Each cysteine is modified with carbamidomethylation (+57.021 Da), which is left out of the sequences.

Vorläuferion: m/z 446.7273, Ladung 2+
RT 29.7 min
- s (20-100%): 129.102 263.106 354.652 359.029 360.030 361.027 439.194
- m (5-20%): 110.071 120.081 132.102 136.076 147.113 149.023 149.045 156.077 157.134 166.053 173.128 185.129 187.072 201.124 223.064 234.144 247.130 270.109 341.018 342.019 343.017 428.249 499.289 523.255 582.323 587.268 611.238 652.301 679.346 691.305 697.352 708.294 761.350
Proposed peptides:
1. LKGEAM(ox)DL	75%
Fragment matches: y1 at 132.102; y2 at 247.130; b4 at 428.249; b5 at 499.289; b6-CH4SO at 582.323; y6-CH4SO at 587.268; b7-CH4SO at 697.352; b7 at 761.350

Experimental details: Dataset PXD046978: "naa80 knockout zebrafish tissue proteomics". Organism: Danio rerio. Tissue lysis in NP-40 buffer, reduction/alkylation, protein aggregation capture on magnetic beads, trypsin/LysC digestion, C18 desalting; nanoLC 50 cm C18, 195 min gradient, Orbitrap Exploris 480 DDA Top15 HCD. Sample details: material: gut; genotype: wild type. The proteins were cleaved with trypsin. MS2 spectra: HCD, acquired on Orbitrap Exploris 480.